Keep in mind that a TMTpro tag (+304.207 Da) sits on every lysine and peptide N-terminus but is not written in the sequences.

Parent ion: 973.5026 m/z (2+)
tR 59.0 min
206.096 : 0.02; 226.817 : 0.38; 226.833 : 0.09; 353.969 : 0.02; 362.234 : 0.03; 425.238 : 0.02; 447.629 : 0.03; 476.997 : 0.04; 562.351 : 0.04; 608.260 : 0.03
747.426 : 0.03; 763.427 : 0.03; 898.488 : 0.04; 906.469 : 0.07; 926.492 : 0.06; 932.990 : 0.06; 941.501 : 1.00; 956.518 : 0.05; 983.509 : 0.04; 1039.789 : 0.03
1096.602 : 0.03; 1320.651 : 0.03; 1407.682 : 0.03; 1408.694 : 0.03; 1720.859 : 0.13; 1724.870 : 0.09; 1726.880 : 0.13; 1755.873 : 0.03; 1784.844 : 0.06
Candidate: GLSSNYGLGTQEM[+15.9949]LR
Probability: 90%
Mods: oxidation on M13 | Calculated mass: 1944.9900 Da | Precursor mass error: +0.3 ppm | Cleavages seen: 6 of 14 | Observed mass: 1944.991 Da
Peak identities: 362.234 b(1)+, 562.351 b(3)+, 763.427 b(5)+, 926.492 b(6)+, 941.501 prec-CH4SO++, 956.518 y(9)-CH4SO+, 983.509 b(7)+, 1096.602 b(8)+, 1320.651 y(12)-CH4SO+, 1407.682 y(13)-CH4SO+, 1408.694 y(13)-CH4SO+ iso1

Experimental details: Digestion protease: trypsin. Spectra were acquired on Orbitrap Fusion Lumos.